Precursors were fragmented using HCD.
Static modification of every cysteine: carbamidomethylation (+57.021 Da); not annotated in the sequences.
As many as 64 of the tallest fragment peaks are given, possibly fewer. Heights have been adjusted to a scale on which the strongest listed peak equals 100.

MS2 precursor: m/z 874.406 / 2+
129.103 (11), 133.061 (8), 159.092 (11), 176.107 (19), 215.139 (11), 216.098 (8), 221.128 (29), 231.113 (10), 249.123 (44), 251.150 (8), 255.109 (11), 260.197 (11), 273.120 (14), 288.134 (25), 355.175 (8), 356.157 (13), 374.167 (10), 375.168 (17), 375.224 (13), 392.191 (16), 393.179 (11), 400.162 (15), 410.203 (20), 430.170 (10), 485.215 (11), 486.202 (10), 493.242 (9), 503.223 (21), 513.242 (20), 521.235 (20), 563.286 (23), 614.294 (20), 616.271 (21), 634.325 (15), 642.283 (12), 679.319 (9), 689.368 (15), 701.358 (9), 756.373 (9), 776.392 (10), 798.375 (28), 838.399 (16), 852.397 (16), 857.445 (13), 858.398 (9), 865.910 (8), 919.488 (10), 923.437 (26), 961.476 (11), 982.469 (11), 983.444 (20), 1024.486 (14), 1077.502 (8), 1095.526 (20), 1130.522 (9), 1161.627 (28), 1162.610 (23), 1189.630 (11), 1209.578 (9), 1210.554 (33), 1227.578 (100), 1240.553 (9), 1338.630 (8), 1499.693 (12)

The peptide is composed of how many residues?
It has 17 residues.

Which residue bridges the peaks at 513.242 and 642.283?
The distance between the peaks is 129.041, which fits the residue mass of glutamate (E), 129.043.

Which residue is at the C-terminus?
Asparagine, N.

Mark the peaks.
m/z 133.061: y1+
m/z 513.242: y5+
m/z 642.283: y6+
m/z 798.375: y8+
m/z 1130.522: y11+
m/z 1227.578: y12+
m/z 614.294: y12++
m/z 1499.693: y15+
m/z 249.123: b2+
m/z 393.179: b4+
m/z 521.235: b5+
m/z 1210.554: y12-NH3+
m/z 231.113: b2-H2O+
m/z 288.134: b3-H2O+
m/z 375.168: b4-H2O+
m/z 503.223: b5-H2O+
m/z 221.128: a2+
m/z 493.242: a5+
m/z 216.098: int. SQ
m/z 255.109: int. GSQ-H2O
m/z 273.120: int. GSQ
m/z 374.167: int. TGSQ

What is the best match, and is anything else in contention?
FTGSQPFGQGVEHATAN (0.99)

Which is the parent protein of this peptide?
Thrombospondin-1 (THBS1, P07996), residues 624 to 640.

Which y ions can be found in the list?
y1, y5, y6, y8, y11, y12 and y15.

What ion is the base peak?
m/z 1227.578 = y12+; the last 12 residues (PFGQGVEHATAN), charge 1+.

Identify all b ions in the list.
b2, b4 and b5.